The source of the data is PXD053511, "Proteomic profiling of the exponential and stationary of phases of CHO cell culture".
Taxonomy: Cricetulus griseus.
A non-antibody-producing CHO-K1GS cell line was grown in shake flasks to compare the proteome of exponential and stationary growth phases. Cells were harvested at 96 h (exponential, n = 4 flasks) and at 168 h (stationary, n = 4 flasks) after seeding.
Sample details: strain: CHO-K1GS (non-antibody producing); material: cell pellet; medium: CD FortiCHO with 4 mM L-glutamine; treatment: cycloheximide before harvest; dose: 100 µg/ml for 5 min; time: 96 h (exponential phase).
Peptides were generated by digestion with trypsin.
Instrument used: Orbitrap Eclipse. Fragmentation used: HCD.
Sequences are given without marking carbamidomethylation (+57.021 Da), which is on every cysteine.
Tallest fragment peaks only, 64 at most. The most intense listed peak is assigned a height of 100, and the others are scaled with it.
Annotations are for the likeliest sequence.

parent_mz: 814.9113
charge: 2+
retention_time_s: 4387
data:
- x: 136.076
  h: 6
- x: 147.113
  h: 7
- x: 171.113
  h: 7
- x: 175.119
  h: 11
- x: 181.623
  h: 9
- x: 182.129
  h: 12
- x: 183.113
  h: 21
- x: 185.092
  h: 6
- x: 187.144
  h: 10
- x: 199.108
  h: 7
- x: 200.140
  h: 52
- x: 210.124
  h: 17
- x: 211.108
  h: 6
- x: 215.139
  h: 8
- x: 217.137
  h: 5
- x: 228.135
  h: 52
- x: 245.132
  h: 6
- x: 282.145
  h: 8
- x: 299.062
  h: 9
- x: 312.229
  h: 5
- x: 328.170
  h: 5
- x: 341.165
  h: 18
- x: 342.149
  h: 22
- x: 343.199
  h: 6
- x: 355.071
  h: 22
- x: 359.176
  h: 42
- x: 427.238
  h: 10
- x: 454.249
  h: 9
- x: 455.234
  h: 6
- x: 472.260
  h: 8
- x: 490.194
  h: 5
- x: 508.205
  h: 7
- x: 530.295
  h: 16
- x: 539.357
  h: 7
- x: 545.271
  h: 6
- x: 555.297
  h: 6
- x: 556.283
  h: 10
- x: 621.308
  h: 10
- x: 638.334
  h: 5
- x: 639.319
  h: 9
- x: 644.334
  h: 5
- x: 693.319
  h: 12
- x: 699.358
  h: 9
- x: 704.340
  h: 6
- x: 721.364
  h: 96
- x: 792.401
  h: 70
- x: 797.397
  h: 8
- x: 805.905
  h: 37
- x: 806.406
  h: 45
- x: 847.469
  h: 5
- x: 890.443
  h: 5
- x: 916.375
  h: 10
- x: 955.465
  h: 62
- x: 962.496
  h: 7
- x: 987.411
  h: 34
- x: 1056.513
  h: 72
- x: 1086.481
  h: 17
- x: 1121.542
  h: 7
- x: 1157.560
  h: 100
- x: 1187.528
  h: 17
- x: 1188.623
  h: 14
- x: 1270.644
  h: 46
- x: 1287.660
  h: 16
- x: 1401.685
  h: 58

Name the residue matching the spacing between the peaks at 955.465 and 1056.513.
The distance between the peaks is 101.048, which fits the residue mass of threonine (T), 101.048.

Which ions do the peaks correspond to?
175.119 y1 +R | 721.364 y7 | 792.401 y8 +A | 955.465 y9 +Y | 1056.513 y10 +T | 1157.560 y11 +T | 1270.644 y12 +L | 1401.685 y13 +M | 228.135 b2 +QV | 359.176 b3 +M | 472.260 b4 +L | 704.340 y7-NH3 | 210.124 b2-H2O | 211.108 b2-NH3 | 341.165 b3-H2O | 342.149 b3-NH3 | 454.249 b4-H2O | 455.234 b4-NH3 | 555.297 b5-H2O | 556.283 b5-NH3 | 890.443 b8-H2O | 200.140 a2 | 805.905 p-H2O 2+ | 187.144 internal LT-CO | 215.139 internal LT | 217.137 internal ML-CO | 245.132 internal ML | 136.076 imm(Y) | 806.406 p-H2O 2+ M+1

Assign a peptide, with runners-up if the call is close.
1) QVMLTTYAPFGSGTR - secure, 99%